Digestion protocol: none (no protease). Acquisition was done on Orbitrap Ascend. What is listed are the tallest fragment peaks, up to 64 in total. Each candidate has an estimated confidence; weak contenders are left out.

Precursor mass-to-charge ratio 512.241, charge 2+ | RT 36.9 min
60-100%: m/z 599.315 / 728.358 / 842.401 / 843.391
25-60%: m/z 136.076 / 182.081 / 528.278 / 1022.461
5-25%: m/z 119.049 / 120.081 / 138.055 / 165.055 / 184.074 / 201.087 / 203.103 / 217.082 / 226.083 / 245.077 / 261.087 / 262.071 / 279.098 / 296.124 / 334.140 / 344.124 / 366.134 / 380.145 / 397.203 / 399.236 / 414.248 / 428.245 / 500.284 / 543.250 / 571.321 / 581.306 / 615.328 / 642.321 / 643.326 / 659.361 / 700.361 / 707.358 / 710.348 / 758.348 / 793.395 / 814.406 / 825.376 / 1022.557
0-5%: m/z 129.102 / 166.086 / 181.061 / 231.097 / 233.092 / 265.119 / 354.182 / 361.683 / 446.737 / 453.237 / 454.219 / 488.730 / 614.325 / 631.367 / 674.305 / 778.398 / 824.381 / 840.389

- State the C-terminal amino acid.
  Tyrosine (Y)

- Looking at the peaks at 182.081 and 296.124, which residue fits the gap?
  The step is 114.043; asparagine (N) has residue mass 114.043 and matches it.

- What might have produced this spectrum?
  RELEAENY, probability 99%

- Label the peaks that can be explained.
  y_1+ 182.081; y_2+ 296.124; b_3+ 399.236; b_4+ 528.278; b_5+ 599.315; b_6+ 728.358; b_7+ 842.401; y_2-NH3+ 279.098; b_5-H2O+ 581.306; b_6-H2O+ 710.348; b_7-NH3+ 825.376; a_4+ 500.284; a_5+ 571.321; a_6+ 700.361; a_7+ 814.406; EA internal 201.087; imm Y 136.076

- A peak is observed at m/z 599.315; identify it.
  Peak m/z 599.315 -> b_5+: the first 5 residues (RELEA), charge 1+.

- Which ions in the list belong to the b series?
  b3, b4, b5, b6 and b7.